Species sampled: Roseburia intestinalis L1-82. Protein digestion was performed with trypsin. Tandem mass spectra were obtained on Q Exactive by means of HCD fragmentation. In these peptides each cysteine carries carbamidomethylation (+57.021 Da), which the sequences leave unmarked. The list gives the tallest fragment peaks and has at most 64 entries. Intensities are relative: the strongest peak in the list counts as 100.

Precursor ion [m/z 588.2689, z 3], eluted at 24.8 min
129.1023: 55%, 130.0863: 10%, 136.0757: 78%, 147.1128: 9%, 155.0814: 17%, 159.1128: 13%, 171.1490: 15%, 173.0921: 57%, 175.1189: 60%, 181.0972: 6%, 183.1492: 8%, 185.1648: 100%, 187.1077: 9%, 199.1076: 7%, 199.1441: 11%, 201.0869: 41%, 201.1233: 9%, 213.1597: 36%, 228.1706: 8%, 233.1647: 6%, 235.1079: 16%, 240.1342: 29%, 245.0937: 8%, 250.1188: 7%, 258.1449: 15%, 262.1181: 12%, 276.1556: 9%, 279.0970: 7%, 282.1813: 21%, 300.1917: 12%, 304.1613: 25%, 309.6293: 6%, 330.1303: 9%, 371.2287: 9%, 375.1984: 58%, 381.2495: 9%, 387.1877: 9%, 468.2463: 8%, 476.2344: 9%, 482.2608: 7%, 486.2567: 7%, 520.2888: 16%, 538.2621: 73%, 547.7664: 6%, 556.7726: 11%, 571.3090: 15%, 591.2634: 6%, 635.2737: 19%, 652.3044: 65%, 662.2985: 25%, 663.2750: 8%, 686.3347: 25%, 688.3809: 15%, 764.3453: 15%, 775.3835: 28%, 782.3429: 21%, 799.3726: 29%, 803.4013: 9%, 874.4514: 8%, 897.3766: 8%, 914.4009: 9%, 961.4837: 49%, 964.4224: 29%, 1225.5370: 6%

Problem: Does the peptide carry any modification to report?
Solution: No modifications to list.

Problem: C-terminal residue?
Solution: Arginine (R)

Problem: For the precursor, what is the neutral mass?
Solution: 1761.785 Da, where the mass equals 3 times (m/z − 1.00728).

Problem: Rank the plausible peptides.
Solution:
1. AEEKLDYDFNYAER	0.99

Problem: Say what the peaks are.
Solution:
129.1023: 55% [?], 130.0863: 10% [?], 136.0757: 78% [imm. Y], 147.1128: 9% [?], 155.0814: 17% [?], 159.1128: 13% [?], 171.1490: 15% [?], 173.0921: 57% [a2], 175.1189: 60% [y1], 181.0972: 6% [?], 183.1492: 8% [?], 185.1648: 100% [?], 187.1077: 9% [?], 199.1076: 7% [?], 199.1441: 11% [?], 201.0869: 41% [b2], 201.1233: 9% [?], 213.1597: 36% [?], 228.1706: 8% [?], 233.1647: 6% [?], 235.1079: 16% [internal YA], 240.1342: 29% [internal EK-H2O], 245.0937: 8% [?], 250.1188: 7% [?], 258.1449: 15% [internal EK], 262.1181: 12% [internal FN], 276.1556: 9% [?], 279.0970: 7% [internal DY], 282.1813: 21% [?], 300.1917: 12% [?], 304.1613: 25% [y2], 309.6293: 6% [?], 330.1303: 9% [b3], 371.2287: 9% [internal EKL], 375.1984: 58% [y3], 381.2495: 9% [?], 387.1877: 9% [internal EEK], 468.2463: 8% [?], 476.2344: 9% [?], 482.2608: 7% [?], 486.2567: 7% [internal EKLD], 520.2888: 16% [?], 538.2621: 73% [y4], 547.7664: 6% [?], 556.7726: 11% [?], 571.3090: 15% [b5], 591.2634: 6% [?], 635.2737: 19% [y5-NH3], 652.3044: 65% [y5], 662.2985: 25% [?], 663.2750: 8% [?], 686.3347: 25% [b6], 688.3809: 15% [?], 764.3453: 15% [?], 775.3835: 28% [?], 782.3429: 21% [y6-NH3], 799.3726: 29% [y6], 803.4013: 9% [?], 874.4514: 8% [?], 897.3766: 8% [y7-NH3], 914.4009: 9% [y7], 961.4837: 49% [?], 964.4224: 29% [b8], 1225.5370: 6% [b10]

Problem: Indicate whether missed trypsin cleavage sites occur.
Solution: 1; cleavage was missed after K4.